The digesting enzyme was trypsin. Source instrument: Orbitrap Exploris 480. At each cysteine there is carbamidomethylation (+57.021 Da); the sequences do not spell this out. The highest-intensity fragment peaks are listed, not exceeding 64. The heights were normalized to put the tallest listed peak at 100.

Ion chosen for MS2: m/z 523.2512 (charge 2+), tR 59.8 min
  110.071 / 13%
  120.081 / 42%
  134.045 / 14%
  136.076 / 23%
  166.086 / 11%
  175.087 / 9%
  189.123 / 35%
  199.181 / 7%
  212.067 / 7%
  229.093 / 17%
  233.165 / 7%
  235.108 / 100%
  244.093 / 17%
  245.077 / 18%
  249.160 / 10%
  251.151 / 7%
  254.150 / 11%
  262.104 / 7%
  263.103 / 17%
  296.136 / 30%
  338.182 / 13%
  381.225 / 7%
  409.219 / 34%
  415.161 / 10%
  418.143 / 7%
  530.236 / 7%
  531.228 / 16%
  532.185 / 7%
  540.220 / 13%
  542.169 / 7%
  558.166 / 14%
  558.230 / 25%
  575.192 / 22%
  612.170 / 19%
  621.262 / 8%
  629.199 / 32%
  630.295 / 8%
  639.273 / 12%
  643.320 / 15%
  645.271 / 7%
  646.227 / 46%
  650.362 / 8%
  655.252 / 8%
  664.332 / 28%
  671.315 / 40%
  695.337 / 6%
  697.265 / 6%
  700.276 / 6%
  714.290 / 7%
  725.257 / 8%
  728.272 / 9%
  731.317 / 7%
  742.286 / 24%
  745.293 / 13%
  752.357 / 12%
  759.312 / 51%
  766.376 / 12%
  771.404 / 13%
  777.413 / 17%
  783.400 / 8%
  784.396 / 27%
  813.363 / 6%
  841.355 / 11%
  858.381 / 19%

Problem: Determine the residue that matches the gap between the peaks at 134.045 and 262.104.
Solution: The gap amounts to 128.059; the matching residue is glutamine (Q) at residue mass 128.059.

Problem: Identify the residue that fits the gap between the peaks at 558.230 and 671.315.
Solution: The match is leucine or isoleucine (L/I): gap 113.085, residue mass 113.084.

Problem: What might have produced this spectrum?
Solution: DFASHLLQD
Confidence: 99%

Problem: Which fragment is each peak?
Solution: 110.071 H immonium | 120.081 F immonium | 134.045 y1 | 235.108 a2 | 244.093 y2-H2O | 245.077 y2-NH3 | 262.104 y2 | 263.103 b2 | 296.136 ASH internal | 338.182 SHL internal | 409.219 ASHL internal | 530.236 a5 | 540.220 b5-H2O | 558.230 b5 | 643.320 a6 | 671.315 b6 | 695.337 y6-NH3 | 783.400 y7 | 784.396 b7